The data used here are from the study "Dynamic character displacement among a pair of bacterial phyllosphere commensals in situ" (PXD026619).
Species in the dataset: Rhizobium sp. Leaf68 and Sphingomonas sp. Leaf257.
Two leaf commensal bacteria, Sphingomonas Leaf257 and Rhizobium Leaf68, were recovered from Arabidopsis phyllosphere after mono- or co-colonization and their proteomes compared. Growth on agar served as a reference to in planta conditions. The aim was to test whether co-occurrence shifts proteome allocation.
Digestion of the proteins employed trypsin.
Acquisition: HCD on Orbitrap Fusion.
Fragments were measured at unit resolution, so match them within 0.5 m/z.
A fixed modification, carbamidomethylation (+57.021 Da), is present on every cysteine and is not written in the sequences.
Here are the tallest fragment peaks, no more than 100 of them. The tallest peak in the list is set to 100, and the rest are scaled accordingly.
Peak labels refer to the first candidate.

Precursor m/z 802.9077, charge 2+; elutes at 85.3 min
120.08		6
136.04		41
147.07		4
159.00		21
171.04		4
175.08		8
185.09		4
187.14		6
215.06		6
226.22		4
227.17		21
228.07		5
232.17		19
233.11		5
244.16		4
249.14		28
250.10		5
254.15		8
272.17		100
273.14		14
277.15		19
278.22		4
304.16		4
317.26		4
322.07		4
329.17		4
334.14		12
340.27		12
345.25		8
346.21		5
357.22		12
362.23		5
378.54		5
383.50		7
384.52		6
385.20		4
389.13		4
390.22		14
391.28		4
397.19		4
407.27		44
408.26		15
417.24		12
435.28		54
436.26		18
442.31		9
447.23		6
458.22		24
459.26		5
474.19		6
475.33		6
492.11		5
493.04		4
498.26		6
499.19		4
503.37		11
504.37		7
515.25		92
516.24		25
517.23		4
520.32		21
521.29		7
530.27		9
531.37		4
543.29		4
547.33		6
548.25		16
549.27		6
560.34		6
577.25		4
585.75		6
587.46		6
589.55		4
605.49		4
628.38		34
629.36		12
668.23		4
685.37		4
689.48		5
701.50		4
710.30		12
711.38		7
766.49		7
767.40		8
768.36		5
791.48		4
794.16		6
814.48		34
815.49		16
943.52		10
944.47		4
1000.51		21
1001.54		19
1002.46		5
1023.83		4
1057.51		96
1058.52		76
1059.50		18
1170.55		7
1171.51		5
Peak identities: 175.08 = y1, 232.17 = y2, 458.22 = y4, 515.25 = y5, 628.38 = y6, 814.48 = y7, 943.52 = y8, 1000.51 = y9, 1057.51 = y10, 1170.55 = y11, 272.17 = b3, 435.28 = b4, 548.25 = b5, 791.48 = b8, 498.26 = y5-NH3, 254.15 = b3-H2O, 417.24 = b4-H2O, 530.27 = b5-H2O, 244.16 = a3, 407.27 = a4, 520.32 = a5, 136.04 = immonium Y, 436.26 = b4 13C, 459.26 = y4 13C, 516.24 = y5 13C, 549.27 = b5 13C, 629.36 = y6 13C, 815.49 = y7 13C, 944.47 = y8 13C, 1058.52 = y10 13C, 1171.51 = y11 13C
Putative IDs:
* TGLYIGGEWLGPEGR, probability 99%
PTMs: none; Calculated mass: 1603.7995 Da; Precursor mass error: +0.9 ppm; Share of listed intensity explained: 62%; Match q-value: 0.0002; Order not shown by the fragments: T1-L3, P12-E13